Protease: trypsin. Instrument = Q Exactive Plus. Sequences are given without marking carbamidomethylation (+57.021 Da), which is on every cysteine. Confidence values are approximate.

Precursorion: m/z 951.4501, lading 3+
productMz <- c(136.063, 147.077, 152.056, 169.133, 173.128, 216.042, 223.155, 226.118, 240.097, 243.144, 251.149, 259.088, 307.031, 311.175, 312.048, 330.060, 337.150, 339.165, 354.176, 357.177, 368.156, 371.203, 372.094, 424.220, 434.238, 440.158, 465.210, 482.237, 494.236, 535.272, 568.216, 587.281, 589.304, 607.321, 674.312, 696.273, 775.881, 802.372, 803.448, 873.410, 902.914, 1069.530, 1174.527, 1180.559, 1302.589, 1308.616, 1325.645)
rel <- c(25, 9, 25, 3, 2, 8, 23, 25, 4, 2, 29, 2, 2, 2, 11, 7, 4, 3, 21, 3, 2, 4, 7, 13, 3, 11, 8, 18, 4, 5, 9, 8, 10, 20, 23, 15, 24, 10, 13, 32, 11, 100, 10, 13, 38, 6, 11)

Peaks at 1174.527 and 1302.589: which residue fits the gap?
Subtraction gives 128.062, which matches the residue mass of glutamine (Q) (128.059).

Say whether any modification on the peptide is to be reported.
Yes, record phosphorylation on Y9.

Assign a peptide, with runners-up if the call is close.
HIPTSAPVY(ph)QQPQQQPVAQSYGGYK (firm, 99%)

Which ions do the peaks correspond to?
147.077  y2-NH3^2
216.042  imm(Y(ph))
223.155  a2
226.118  int. QP
251.149  b2
354.176  int. QQP
357.177  int. PTSA
372.094  int. Y(ph)Q
424.220  y4
440.158  int. PVY(ph)
482.237  int. QQPQ
535.272  y10^2
568.216  int. PVY(ph)Q
587.281  y5
589.304  b6-H2O
607.321  b6
674.312  y6
696.273  int. PVY(ph)QQ
775.881  y14^2
802.372  y7
803.448  b8
873.410  y8
1069.530  y10
1174.527  b10
1180.559  y11-NH3
1302.589  b11
1308.616  y12-NH3
1325.645  y12